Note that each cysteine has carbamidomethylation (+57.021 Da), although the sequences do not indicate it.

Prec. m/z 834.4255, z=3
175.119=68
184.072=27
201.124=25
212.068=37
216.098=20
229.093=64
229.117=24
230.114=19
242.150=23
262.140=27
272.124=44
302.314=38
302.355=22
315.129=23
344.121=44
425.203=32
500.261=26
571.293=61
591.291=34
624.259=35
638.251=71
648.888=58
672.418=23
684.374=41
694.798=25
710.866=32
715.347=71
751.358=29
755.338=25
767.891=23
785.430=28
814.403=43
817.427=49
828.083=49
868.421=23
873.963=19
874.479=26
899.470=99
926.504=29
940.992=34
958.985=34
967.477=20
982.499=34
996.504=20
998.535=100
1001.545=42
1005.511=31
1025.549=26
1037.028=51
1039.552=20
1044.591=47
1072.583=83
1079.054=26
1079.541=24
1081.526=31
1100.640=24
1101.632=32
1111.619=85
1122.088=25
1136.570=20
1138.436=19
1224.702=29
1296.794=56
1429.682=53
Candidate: RVGVIFSGGQAPGGHNVLCGLYDK
P(correct): 0.90
Could also be: none
PTMs: only the fixed ones | Formula: C110H173N33O32S | Matched intensity: 26% | Bond coverage: 10 of 23 | Source protein: Pyrophosphate--fructose 6-phosphate 1-phosphotransferase (QR46_3734, A0A132NQE0) | Taxon: Giardia duodenalis | Order taken from the database: R1-F6, S7-Q10, P12-H15, C19-G20, D23-K24
Peak labels:
262.140 → y_2
425.203 → y_3
672.418 → b_6
710.866 → b_15++
715.347 → y_13++
755.338 → y_6
767.891 → b_16++
817.427 → b_17++
868.421 → y_7
873.963 → b_18++
967.477 → y_8
982.499 → b_20++
1001.545 → b_10
1044.591 → a_11
1072.583 → b_11
1081.526 → y_9
1429.682 → y_13

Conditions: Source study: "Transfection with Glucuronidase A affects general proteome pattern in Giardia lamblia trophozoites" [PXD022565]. Organism of origin: Giardia duodenalis assemblage B. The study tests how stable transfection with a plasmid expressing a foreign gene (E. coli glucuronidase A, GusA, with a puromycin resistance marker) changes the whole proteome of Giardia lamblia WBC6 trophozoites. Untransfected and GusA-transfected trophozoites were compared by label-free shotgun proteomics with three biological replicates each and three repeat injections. The sample was digested using trypsin. Instrument: Q Exactive HF; fragmentation: HCD.